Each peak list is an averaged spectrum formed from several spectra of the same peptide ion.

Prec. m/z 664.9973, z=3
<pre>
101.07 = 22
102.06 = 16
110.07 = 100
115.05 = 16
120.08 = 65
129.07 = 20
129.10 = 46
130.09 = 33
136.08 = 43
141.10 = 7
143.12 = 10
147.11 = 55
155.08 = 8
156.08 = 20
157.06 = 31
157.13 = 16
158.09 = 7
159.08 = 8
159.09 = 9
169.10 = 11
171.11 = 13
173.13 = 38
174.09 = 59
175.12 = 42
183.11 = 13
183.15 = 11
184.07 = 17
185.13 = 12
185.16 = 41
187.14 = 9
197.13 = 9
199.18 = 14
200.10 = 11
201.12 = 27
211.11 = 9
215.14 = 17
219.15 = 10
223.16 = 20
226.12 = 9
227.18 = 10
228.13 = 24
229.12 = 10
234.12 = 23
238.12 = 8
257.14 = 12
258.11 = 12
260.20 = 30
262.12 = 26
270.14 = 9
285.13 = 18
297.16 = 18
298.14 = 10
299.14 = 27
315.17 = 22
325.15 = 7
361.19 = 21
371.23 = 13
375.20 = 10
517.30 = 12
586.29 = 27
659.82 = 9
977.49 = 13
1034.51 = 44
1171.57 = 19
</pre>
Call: NSLNFVFHGGSGSTAQEIK [high]
Chemical formula: C87H133N25O29
Calculated mass: 1991.9701 Da
From protein: Fructose-bisphosphate aldolase class 2 (fbaA, P0AB71)
Taxon: Escherichia coli
Order not fixed by the main ion series: N1-L3, N4-V6, G10-A15, Q16-E17
Fragment ions: 110.07: imm H, 120.08: imm F, 174.09: a2, 147.11: y1, 129.10: y1-18, 1034.51: y11, 173.13: int(SL-28), 130.09: y1-17, 260.20: y2, 201.12: int(SL), 586.29: y12^2, 262.12: int(NF), 228.13: int(LN), 234.12: int(NF-28), 315.17: b3, 101.07: imm Q, 361.19: int(NFV), 1171.57: y12, 285.13: int(FH), 297.16: b3-18, 184.07: b2-18, 102.06: imm E, 115.05: int(GG), 977.49: y10, 183.11: int(SL-18), 371.23: y3-18, 517.30: y4, 257.14: int(FH-28), 258.11: int(QE), 200.10: int(AQ), 375.20: int(LNF), 298.14: b3-17, 659.82: y13^2

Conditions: Species: Escherichia coli. Peptide fragmentation: HCD.